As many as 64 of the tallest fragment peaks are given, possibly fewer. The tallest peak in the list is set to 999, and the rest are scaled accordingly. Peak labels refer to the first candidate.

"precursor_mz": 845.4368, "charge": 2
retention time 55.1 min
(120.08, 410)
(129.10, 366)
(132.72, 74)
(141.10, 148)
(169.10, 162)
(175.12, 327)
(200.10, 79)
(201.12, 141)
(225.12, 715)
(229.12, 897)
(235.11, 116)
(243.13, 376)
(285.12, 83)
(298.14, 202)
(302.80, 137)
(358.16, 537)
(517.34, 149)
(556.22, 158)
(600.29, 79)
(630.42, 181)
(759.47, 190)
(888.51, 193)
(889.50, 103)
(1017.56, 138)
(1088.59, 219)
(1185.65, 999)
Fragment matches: y1 (175.12), y4 (517.34), y5 (630.42), y6 (759.47), y7 (888.51), y8 (1017.56), y9 (1088.59), y10 (1185.65), b2 (243.13), b3 (358.16), b2-H2O (225.12), int PA-CO (141.10), int PA (169.10), int ID-CO (201.12), int ID (229.12), int PAE (298.14), int PAEEE (556.22), Imm-F (120.08)
Sequences that fit:
1) [+42.0106]-SIDFPAEEELTLKR | possible
2) [+42.0106]-SIDFPAEEEITLKR | possible
Mass alone cannot separate the I and L versions.

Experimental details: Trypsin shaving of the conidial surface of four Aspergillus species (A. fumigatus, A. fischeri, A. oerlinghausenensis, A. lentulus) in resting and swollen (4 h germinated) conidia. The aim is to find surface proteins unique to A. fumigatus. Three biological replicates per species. Digestion: trypsin. The experiment used Q Exactive HF as its mass spectrometer.